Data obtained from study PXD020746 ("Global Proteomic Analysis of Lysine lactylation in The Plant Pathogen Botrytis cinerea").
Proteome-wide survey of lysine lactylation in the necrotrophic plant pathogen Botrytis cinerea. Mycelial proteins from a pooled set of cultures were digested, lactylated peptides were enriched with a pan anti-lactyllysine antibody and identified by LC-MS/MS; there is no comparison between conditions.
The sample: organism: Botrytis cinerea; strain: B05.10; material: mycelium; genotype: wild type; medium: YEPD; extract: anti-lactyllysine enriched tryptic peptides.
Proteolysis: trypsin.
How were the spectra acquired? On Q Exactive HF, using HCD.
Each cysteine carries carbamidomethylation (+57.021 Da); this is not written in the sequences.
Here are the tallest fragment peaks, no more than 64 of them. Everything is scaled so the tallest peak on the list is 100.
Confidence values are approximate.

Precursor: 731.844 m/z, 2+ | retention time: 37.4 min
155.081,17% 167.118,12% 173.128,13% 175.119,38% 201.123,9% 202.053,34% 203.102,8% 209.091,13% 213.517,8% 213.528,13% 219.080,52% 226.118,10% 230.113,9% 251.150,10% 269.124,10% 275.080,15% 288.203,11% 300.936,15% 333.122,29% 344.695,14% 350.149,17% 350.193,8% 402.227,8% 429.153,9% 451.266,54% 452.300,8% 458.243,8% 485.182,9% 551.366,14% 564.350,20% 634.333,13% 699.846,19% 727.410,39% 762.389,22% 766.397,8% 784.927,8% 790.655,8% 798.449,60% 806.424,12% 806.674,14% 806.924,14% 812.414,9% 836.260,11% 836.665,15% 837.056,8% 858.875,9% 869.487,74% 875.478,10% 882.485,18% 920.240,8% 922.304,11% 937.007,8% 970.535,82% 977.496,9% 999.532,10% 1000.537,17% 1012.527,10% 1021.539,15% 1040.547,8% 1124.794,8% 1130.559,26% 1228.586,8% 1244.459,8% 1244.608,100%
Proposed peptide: AM[+15.9949]NCTAAYIYIR - very high
Elemental formula: C63H99N17O19S2; Calculated mass: 1461.6745 Da; Intensity explained: 55%; Stretches of unproven order: A1-M2
Identified fragments:
b2-CH4SO	155.081
y1	175.119
b2	219.080
b3-CH4SO	269.124
NC internal	275.080
y2	288.203
b3	333.122
b4-CH4SO	429.153
y3	451.266
y4	564.350
p-CH4SO^2+	699.846
y5	727.410
y6	798.449
y7	869.487
y8	970.535
y9	1130.559
y10	1244.608